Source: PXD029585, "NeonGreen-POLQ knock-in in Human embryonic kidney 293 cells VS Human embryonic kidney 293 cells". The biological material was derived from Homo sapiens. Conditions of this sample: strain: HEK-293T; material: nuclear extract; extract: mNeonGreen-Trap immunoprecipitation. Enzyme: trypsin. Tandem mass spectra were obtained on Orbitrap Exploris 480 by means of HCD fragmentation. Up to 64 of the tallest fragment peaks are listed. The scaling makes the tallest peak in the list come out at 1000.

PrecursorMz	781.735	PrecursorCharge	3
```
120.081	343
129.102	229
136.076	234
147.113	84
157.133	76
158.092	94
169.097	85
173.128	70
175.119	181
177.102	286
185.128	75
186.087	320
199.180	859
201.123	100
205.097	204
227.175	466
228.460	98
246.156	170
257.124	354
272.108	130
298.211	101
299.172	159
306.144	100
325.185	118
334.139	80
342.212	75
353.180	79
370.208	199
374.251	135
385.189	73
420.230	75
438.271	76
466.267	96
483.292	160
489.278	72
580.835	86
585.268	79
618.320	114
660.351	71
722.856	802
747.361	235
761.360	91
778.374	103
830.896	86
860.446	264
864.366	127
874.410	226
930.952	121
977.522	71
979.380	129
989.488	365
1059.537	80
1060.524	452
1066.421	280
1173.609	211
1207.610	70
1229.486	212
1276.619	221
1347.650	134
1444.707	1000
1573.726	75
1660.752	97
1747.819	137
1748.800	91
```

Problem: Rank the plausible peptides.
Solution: {"IIANALSSEPACLAEIEEDKAR": 0.99}

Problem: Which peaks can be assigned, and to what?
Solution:
157.133 int IA-CO
158.092 y1-NH3
169.097 int PA
173.128 int LS-CO
175.119 y1
185.128 int IA
186.087 int AN
199.180 a2
201.123 int LS
227.175 b2
246.156 y2
257.124 int ANA
272.108 int PAC
298.211 b3
299.172 int IAN
370.208 int IANA
374.251 y3
385.189 int PACL
466.267 b5-NH3
483.292 b5
489.278 y4
585.268 int PACLAE
618.320 y5
722.856 y13++
747.361 y6
778.374 y14-H2O++
830.896 y15++
860.446 y7
874.410 y16++
930.952 y17++
989.488 y8
1060.524 y9
1173.609 y10
1276.619 y11
1347.650 y12
1444.707 y13
1747.819 y16

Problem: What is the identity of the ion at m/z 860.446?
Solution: m/z 860.446 represents y7, namely the last 7 residues (IEEDKAR), charge 1+.

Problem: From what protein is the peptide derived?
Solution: DNA-dependent protein kinase catalytic subunit (PRKDC, P78527), residues 3336 to 3357.

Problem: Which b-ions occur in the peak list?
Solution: b2, b3 and b5.

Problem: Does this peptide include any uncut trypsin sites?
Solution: The count is 1, after K20.